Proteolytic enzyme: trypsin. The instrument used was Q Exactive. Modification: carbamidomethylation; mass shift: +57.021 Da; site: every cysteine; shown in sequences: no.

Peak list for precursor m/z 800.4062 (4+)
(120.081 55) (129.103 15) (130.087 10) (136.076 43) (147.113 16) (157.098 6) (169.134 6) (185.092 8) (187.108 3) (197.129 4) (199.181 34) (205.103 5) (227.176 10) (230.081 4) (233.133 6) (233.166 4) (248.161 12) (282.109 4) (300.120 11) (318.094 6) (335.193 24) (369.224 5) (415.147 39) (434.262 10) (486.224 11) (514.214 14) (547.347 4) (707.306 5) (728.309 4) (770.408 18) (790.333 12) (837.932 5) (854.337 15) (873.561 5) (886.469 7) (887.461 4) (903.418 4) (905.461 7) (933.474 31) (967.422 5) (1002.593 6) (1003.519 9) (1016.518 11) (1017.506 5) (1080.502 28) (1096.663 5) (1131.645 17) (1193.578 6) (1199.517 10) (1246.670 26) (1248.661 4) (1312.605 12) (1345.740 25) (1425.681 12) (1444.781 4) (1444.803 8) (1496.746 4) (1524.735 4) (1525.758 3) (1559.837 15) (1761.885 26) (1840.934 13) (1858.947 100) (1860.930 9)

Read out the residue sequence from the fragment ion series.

From precursor m/z 800.4062 and charge 4+, the neutral mass comes to 3197.596 Da.

From the C-terminus, the y series, with water plus one proton (19.018) as its origin:
y1 147.113: +128.095 = K
y2 248.161: +101.048 = T
y3 335.193: +87.032 = S
y4 434.262: +99.069 = V
y5 547.347: +113.085 = L/I
y? 873.561: +326.214 = an open gap
y? 1002.593: +129.032 = E
y? 1131.645: +129.052 = E
y? 1246.670: +115.025 = D
y? 1345.740: +99.070 = V
y? 1444.803: +99.063 = V
y? 1559.837: +115.034 = D
y? 1761.885: +202.048 = a gap consistent with D + S
y? 1858.947: +97.062 = P
From the final y ion to the full peptide (MH+): 1339.66 = an open gap

The b series is read from the N-terminus and starts from a proton (1.007):
b2 227.176: +226.169 = maybe L/I + L/I
b? 770.408: +543.232 = an open gap
b? 933.474: +163.066 = Y
b? 1080.502: +147.028 = M(+15.99)
b? 1193.578: +113.076 = L/I
b? 1524.735: +331.157 = an open gap

Joining the ladders at b 1193.578 and y 1858.947: 147.09 = F
Joining the ladders at b 1524.735 and y 1761.885: 87.01 = S
Joining the ladders at b 1524.735 and y 1559.837: 115.04 = D

These singly charged ions give only part of the sequence: <gap 226.169><gap 543.232>YM[+15.9949]LFPSDDVVDEE<gap 326.214>LVSTK. L stands for leucine or isoleucine, which have the same mass.

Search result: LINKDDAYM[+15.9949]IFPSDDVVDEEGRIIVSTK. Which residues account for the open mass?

Gap 226.169 -> LI (226.168)
Gap 543.232 -> NKDDA (543.229)
Gap 326.214 -> GRI (326.207)
The whole peptide comes to 3197.580 Da, against 3197.596 measured.

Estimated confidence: almost certain
Peak labels: y1 at 147.113, y2 at 248.161, y3 at 335.193, y4 at 434.262, y5 at 547.347, y8 at 873.561, y9 at 1002.593, y10 at 1131.645, y11 at 1246.670, y12 at 1345.740, y13 at 1444.803, y14 at 1559.837, y15^2+ at 837.932, y16 at 1761.885, y17 at 1858.947, y18^2+ at 1003.519, b2 at 227.176, b7 at 770.408, b8 at 933.474, b9 at 1080.502, b10 at 1193.578, b13 at 1524.735, y1-H2O at 129.103, y1-NH3 at 130.087, y17-H2O at 1840.934, a2 at 199.181, a13 at 1496.746, int(PS-CO) at 157.098, int(PS) at 185.092, int(VS) at 187.108, int(PSD-H2O) at 282.109, int(PSD) at 300.120, int(SDD) at 318.094, int(PSDD) at 415.147, int(PSDDV) at 514.214, imm(F) at 120.081, imm(Y) at 136.076